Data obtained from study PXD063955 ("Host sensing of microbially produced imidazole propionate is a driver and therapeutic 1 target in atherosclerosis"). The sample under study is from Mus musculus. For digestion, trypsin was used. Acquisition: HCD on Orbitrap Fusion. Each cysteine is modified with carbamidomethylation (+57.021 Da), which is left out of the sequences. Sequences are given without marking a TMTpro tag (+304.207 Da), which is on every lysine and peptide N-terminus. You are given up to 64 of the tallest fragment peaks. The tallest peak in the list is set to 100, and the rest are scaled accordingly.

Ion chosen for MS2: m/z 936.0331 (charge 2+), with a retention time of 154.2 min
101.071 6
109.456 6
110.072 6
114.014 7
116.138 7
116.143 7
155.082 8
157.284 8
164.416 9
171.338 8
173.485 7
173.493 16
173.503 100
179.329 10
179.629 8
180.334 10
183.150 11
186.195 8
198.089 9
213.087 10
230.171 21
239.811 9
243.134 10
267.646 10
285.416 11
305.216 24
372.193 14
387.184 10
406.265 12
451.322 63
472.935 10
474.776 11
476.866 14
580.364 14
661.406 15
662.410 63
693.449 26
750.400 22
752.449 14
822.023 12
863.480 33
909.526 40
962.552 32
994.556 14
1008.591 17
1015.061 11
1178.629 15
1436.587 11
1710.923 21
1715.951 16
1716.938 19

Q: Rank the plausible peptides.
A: TEQSLVSELEK
ID confidence: 99%
Also possible: none in contention

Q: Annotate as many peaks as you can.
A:
101.071 → Q immonium
305.216 → tag ion
406.265 → b1
451.322 → y1
580.364 → y2
693.449 → y3
750.400 → b4
863.480 → b5
909.526 → y5
962.552 → b6
1008.591 → y6
1178.629 → b8

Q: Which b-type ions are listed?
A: b1, b4, b5, b6 and b8.